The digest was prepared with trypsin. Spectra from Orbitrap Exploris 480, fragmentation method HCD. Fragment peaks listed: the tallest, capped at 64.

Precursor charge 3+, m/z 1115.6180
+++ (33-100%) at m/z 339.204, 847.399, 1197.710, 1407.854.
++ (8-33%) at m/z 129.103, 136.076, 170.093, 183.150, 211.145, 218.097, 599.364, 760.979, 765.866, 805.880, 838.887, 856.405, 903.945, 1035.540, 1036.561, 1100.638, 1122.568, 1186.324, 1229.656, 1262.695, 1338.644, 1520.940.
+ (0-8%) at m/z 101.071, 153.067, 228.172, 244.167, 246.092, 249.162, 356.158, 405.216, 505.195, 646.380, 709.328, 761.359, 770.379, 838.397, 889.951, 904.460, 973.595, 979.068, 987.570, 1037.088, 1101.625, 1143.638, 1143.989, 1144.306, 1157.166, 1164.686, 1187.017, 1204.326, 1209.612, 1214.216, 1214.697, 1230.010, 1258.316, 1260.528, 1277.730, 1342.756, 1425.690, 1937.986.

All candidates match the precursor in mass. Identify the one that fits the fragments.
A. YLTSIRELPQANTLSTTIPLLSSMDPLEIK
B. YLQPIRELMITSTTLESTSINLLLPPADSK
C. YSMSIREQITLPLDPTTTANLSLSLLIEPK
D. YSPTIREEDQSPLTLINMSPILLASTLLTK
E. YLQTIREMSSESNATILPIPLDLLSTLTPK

Candidate E, YLQTIREMSSESNATILPIPLDLLSTLTPK.

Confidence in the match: 99%
Peaks accounted for:
- 244.167: y2
- 646.380: y6
- 987.570: y9
- 1197.710: y11
- 599.364: y11 2+
- 1407.854: y13
- 1520.940: y14
- 760.979: y14 2+
- 405.216: b3
- 1035.540: b8
- 1122.568: b9
- 1209.612: b10
- 1338.644: b11
- 1425.690: b12
- 770.379: b13 2+
- 805.880: b14 2+
- 856.405: b15 2+
- 1937.986: b17
- 129.103: y1-H2O
- 761.359: b13-H2O 2+
- 847.399: b15-H2O 2+
- 903.945: b16-H2O 2+
- 249.162: a2
- 183.150: internal LP-CO
- 211.145: internal LP
- 101.071: Imm-Q
- 136.076: Imm-Y